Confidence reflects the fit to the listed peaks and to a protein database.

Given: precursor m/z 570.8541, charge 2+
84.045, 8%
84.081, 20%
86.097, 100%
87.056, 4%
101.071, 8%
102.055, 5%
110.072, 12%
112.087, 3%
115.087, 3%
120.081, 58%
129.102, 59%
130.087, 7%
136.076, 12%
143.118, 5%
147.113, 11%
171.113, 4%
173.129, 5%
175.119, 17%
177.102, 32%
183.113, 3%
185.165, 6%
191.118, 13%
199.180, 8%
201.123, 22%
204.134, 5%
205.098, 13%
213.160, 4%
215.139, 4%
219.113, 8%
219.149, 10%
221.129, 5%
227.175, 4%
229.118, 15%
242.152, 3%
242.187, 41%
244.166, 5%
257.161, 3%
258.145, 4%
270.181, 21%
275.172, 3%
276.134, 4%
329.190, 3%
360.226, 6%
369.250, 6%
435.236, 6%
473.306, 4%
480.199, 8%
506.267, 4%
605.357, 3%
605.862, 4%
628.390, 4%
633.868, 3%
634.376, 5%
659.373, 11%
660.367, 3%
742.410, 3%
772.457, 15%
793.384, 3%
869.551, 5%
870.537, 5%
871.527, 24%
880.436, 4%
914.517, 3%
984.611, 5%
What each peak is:
147.113 y1
204.134 y2
360.226 y4
473.306 y5
659.373 y7
772.457 y8
871.527 y9
984.611 y10
270.181 b2
369.250 b3
130.087 y1-NH3
129.102 a1
242.187 a2
143.118 int(IG-CO)
171.113 int(IG)
185.165 int(LV-CO)
213.160 int(LV)
84.045 E-H2O immonium
84.081 K-NH3 immonium
86.097 L/I immonium
102.055 E immonium
Proposed peptide: (cam)-VLVIGELGVGK
Posterior probability: 0.85
Close rivals: none in contention
Chemical formula: C52H93N13O15 | Monoisotopic mass: 1139.6914 Da | Mass error: +2.0 ppm | Cleavages seen: 8 of 10 | Observed mass: 1139.694 Da

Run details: This sample is of Homo sapiens origin. Recorded for this sample: material: cells; extract: anti-Flag immunoprecipitation. The enzyme used for digestion was trypsin. MS/MS on Q Exactive HF, fragmentation by HCD.